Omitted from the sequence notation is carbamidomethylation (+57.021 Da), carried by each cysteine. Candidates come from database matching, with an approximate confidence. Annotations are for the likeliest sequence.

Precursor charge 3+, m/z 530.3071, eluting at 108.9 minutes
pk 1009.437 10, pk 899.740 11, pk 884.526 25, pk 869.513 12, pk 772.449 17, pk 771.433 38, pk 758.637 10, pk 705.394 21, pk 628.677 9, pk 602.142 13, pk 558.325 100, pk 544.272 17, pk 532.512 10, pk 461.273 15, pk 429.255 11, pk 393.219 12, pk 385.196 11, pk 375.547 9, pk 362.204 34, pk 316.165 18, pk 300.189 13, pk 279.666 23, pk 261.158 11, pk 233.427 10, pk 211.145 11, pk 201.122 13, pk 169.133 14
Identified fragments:
- 201.12: int VT
- 211.15: b2-17
- 261.16: y2
- 279.67: y5^2+
- 316.17: int PFA
- 362.20: y3
- 461.27: y4
- 558.33: y5
- 705.39: y6
- 771.43: b7
- 884.53: b8
Candidate: VKPFAIDIFPVTNK
How sure: 0.90
Mods: none; Chemical formula: C77H121N17O19; Calculated mass: 1587.9025 Da; Precursor error: -1.9 ppm; Explained intensity: 62%; Backbone bonds with an ion: 6 of 13; Neutral mass: 1587.899 Da; Specificity: one end was not made by the enzyme

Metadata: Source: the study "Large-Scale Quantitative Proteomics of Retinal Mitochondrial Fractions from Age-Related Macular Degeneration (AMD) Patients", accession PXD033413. Sample species: Homo sapiens. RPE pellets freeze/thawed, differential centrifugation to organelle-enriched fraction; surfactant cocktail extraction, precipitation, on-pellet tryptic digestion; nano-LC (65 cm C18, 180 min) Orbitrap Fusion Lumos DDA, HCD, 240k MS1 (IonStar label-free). Recorded for this sample: material: retinal pigment epithelium, organelle-enriched fraction; clinical group: early AMD (Minnesota Grading System stage 2). Enzyme: trypsin. Instrument of acquisition: Orbitrap Fusion Lumos.